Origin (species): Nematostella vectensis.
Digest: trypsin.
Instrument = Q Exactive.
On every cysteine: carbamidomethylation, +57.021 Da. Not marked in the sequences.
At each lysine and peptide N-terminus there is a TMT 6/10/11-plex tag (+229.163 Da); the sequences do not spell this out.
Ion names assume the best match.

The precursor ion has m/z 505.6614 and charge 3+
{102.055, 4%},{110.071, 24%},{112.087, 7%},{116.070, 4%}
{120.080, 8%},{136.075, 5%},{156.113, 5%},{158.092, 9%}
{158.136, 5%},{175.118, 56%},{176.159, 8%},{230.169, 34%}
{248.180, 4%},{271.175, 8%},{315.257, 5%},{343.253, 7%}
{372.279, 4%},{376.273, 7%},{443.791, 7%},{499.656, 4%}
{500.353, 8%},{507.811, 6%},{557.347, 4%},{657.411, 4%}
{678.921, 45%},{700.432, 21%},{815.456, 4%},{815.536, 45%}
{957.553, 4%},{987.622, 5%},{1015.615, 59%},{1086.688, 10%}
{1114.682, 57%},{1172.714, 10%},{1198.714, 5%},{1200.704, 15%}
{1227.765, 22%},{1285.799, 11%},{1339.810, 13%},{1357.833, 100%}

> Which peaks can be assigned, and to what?
102.055 → E immonium
112.087 → R-NH3 immonium
158.092 → y(1)-NH3+
175.118 → y(1)+
230.169 → cleaved tag
271.175 → y(2)-NH3+
315.257 → a(1)+
343.253 → b(1)+
443.791 → b(4)++
499.656 → prec-H2O+++
500.353 → y(4)+
700.432 → y(6)+
815.456 → y(7)+
815.536 → b(3)+
987.622 → a(5)+
1015.615 → b(5)+
1086.688 → a(6)+
1114.682 → b(6)+
1172.714 → y(8)+
1227.765 → b(7)+

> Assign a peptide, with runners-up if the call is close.
- IKDAEVILR (0.99)

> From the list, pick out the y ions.
y1, y4, y6, y7 and y8.